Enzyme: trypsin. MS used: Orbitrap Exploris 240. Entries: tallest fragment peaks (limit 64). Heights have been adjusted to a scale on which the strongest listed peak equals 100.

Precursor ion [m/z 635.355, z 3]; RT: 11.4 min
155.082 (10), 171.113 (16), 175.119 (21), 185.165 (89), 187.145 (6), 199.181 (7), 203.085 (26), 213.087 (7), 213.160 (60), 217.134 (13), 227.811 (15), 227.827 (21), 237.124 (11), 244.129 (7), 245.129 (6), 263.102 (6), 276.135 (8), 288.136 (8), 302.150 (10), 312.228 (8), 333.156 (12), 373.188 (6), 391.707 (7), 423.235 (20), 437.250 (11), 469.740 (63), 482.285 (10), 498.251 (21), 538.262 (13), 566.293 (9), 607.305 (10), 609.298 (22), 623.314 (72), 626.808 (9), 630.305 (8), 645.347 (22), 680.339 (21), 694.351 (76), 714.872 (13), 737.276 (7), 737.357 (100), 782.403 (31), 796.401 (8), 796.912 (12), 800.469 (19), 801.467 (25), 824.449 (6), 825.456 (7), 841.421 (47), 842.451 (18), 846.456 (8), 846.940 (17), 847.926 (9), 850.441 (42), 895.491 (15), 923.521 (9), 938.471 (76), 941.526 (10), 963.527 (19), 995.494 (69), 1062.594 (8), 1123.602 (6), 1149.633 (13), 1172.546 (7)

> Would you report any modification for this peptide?
The answer is no.

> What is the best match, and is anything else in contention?
VLVAEDKSVLLGAADTFR (prob. 99%)

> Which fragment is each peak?
- y1, 175.119
- y3, 423.235
- y4, 538.262
- y5, 609.298
- y6, 680.339
- y7, 737.357
- y8, 850.441
- y9, 963.527
- y10, 1062.594
- y11, 1149.633
- y15^2, 796.912
- y16^2, 846.456
- b2, 213.160
- b3, 312.228
- b9, 941.526
- b8-18, 824.449
- b9-18, 923.521
- a2, 185.165

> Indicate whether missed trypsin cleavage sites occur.
After K7; 1 in total.

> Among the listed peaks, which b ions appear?
b2, b3 and b9.